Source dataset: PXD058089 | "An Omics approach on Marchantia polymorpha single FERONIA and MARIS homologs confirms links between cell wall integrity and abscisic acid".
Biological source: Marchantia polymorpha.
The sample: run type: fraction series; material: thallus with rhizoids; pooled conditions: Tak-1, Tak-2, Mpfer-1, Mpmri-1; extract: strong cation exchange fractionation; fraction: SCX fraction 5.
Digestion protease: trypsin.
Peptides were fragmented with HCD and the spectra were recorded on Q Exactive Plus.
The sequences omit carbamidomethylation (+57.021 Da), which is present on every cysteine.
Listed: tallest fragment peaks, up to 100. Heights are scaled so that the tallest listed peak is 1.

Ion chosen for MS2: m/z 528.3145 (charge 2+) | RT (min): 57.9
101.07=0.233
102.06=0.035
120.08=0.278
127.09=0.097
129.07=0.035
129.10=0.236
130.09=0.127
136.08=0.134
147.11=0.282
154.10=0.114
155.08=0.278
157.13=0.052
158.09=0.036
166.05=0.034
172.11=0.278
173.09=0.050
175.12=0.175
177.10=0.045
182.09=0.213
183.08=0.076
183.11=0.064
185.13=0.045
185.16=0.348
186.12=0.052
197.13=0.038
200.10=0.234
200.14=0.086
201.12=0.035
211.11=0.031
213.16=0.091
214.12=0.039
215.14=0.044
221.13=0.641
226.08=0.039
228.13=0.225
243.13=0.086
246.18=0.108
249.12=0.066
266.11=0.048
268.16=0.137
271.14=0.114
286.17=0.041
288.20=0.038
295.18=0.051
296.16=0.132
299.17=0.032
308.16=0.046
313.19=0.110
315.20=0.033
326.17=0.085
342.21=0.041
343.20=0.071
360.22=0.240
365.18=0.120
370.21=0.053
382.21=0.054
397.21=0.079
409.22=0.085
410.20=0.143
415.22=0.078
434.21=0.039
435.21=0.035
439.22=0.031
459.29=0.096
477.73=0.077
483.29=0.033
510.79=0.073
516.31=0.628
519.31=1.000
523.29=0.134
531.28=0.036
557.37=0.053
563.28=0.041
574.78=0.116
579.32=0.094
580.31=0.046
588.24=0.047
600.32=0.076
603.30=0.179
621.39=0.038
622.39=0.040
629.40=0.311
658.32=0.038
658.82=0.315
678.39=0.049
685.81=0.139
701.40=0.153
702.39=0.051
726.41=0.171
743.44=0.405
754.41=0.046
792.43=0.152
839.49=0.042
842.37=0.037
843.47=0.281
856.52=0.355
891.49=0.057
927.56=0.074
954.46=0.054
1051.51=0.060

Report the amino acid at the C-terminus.
Lysine (K).

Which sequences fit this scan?
1) QALNLGVNVK | 0.99

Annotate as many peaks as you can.
* 101.07 = a1
* 129.10 = y1-H2O
* 130.09 = y1-NH3
* 147.11 = y1
* 157.13 = internal-AL-CO
* 172.11 = a2
* 182.09 = b2-H2O
* 183.08 = b2-NH3
* 185.13 = internal-AL
* 186.12 = internal-VN-CO
* 200.10 = b2
* 200.14 = internal-LN-CO
* 214.12 = internal-VN
* 228.13 = internal-LN
* 246.18 = y2
* 271.14 = internal-GVN
* 295.18 = b3-H2O
* 296.16 = b3-NH3
* 299.17 = internal-ALN
* 313.19 = b3
* 315.20 = y6^2+
* 342.21 = y3-H2O
* 343.20 = y3-NH3
* 360.22 = y3
* 370.21 = internal-GVNV
* 409.22 = b4-H2O
* 410.20 = b4-NH3
* 459.29 = y4
* 516.31 = y5
* 519.31 = p-H2O^2+
* 523.29 = b5-NH3
* 579.32 = b6-H2O
* 580.31 = b6-NH3
* 629.40 = y6
* 678.39 = b7-H2O
* 726.41 = y7-NH3
* 743.44 = y7
* 792.43 = b8-H2O
* 839.49 = y8-NH3
* 856.52 = y8
* 891.49 = b9-H2O
* 927.56 = y9

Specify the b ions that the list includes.
b2 and b3.